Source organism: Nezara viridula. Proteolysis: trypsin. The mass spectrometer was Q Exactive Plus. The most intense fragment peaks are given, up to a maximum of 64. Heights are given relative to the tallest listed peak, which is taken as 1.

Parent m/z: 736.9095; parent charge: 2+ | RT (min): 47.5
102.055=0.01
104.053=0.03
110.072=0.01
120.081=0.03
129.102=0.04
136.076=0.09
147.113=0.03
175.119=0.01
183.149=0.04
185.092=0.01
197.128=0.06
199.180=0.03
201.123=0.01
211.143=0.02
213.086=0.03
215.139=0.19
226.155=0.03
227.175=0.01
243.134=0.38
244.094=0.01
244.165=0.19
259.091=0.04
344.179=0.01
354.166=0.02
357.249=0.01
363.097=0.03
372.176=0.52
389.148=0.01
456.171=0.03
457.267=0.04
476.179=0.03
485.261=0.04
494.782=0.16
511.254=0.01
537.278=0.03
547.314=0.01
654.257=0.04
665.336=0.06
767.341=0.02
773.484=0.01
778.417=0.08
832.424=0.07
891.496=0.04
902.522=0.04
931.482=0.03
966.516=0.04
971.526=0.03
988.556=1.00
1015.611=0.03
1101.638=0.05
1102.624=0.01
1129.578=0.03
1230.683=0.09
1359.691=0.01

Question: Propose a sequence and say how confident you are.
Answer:
  LEEIPLLQQSFR, 0.99

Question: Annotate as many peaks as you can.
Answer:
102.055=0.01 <immonium E>
104.053=0.03 <unassigned>
110.072=0.01 <unassigned>
120.081=0.03 <immonium F>
129.102=0.04 <unassigned>
136.076=0.09 <unassigned>
147.113=0.03 <unassigned>
175.119=0.01 <y1>
183.149=0.04 <int IP-CO>
185.092=0.01 <unassigned>
197.128=0.06 <unassigned>
199.180=0.03 <int LL-CO>
201.123=0.01 <unassigned>
211.143=0.02 <int IP>
213.086=0.03 <unassigned>
215.139=0.19 <a2>
226.155=0.03 <unassigned>
227.175=0.01 <int LL>
243.134=0.38 <b2>
244.094=0.01 <unassigned>
244.165=0.19 <unassigned>
259.091=0.04 <int EE>
344.179=0.01 <a3>
354.166=0.02 <b3-H2O>
357.249=0.01 <unassigned>
363.097=0.03 <unassigned>
372.176=0.52 <b3>
389.148=0.01 <unassigned>
456.171=0.03 <unassigned>
457.267=0.04 <a4>
476.179=0.03 <unassigned>
485.261=0.04 <b4>
494.782=0.16 <y8++>
511.254=0.01 <unassigned>
537.278=0.03 <y4>
547.314=0.01 <unassigned>
654.257=0.04 <unassigned>
665.336=0.06 <y5>
767.341=0.02 <unassigned>
773.484=0.01 <unassigned>
778.417=0.08 <y6>
832.424=0.07 <unassigned>
891.496=0.04 <y7>
902.522=0.04 <unassigned>
931.482=0.03 <unassigned>
966.516=0.04 <unassigned>
971.526=0.03 <y8-NH3>
988.556=1.00 <y8>
1015.611=0.03 <unassigned>
1101.638=0.05 <y9>
1102.624=0.01 <unassigned>
1129.578=0.03 <unassigned>
1230.683=0.09 <y10>
1359.691=0.01 <unassigned>

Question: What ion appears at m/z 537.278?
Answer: m/z 537.278 corresponds to y4, i.e. the last 4 residues (QSFR), charge 1+.

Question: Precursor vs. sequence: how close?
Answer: By calculation the m/z is 736.9090, which means an error of +0.7 ppm.

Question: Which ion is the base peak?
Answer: The signal at m/z 988.556 corresponds to y8, namely the last 8 residues (PLLQQSFR), charge 1+.

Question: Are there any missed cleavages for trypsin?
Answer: No missed sites.